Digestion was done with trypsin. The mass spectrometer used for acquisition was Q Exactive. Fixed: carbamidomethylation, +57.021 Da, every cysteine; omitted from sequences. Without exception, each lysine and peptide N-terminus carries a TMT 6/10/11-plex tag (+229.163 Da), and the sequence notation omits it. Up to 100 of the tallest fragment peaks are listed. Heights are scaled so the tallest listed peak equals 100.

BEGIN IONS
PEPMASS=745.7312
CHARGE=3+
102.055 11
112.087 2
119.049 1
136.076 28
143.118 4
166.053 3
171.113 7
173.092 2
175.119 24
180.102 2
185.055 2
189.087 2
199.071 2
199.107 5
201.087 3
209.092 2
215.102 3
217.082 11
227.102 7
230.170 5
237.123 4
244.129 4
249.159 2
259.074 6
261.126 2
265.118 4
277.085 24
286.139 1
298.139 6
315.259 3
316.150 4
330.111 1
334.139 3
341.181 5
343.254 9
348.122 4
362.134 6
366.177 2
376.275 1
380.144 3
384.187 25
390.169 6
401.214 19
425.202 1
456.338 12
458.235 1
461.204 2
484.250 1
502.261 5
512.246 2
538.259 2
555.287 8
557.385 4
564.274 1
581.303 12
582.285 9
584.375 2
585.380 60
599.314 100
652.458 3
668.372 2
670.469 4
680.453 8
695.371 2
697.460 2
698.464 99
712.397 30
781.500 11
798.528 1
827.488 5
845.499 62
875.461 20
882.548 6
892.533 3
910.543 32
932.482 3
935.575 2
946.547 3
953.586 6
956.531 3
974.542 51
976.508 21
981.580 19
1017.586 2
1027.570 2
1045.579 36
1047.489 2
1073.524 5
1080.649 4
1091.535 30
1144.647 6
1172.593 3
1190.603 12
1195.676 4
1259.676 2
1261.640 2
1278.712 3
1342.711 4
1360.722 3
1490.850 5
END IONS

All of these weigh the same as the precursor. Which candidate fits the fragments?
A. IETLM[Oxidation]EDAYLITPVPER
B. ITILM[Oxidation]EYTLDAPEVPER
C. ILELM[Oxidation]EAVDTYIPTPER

C.

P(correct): 99%
Fragment ions: [(102.055, "Imm-E"), (112.087, "Imm-R-NH3"), (136.076, "Imm-Y"), (143.118, "internal AV-CO"), (171.113, "internal AV"), (173.092, "internal EA-CO"), (175.119, "y1"), (189.087, "internal DT-CO"), (199.071, "internal DT-H2O"), (199.107, "internal PT"), (201.087, "internal EA"), (209.092, "internal PE-H2O"), (215.102, "internal VD"), (217.082, "internal DT"), (227.102, "internal PE"), (230.170, "cleaved tag"), (237.123, "internal TY-CO"), (259.074, "internal M[Oxidation]E-H2O"), (261.126, "internal LM[Oxidation]"), (265.118, "internal TY"), (277.085, "internal M[Oxidation]E"), (286.139, "internal AVD"), (298.139, "internal VDT-H2O"), (315.259, "a1"), (316.150, "internal VDT"), (330.111, "internal M[Oxidation]EA-H2O"), (343.254, "b1"), (348.122, "internal M[Oxidation]EA"), (362.134, "internal DTY-H2O"), (380.144, "internal DTY"), (384.187, "y3-NH3"), (390.169, "internal ELM[Oxidation]"), (401.214, "y3"), (425.202, "internal PTPE"), (456.338, "b2"), (461.204, "internal LM[Oxidation]EA"), (484.250, "y4-H2O"), (502.261, "y4"), (557.385, "a3"), (581.303, "y5-H2O"), (582.285, "y5-NH3"), (585.380, "b3"), (599.314, "y5"), (670.469, "a4"), (680.453, "b4-H2O"), (695.371, "y6-NH3"), (698.464, "b4"), (712.397, "y6"), (781.500, "b5-CH4SO"), (827.488, "b5-H2O"), (845.499, "b5"), (875.461, "y7"), (910.543, "b6-CH4SO"), (946.547, "a6"), (956.531, "b6-H2O"), (974.542, "b6"), (976.508, "y8"), (981.580, "b7-CH4SO"), (1017.586, "a7"), (1027.570, "b7-H2O"), (1045.579, "b7"), (1073.524, "y9-H2O"), (1080.649, "b8-CH4SO"), (1091.535, "y9"), (1144.647, "b8"), (1172.593, "y10-H2O"), (1190.603, "y10"), (1195.676, "b9-CH4SO"), (1259.676, "b9"), (1261.640, "y11"), (1342.711, "b10-H2O"), (1360.722, "b10")]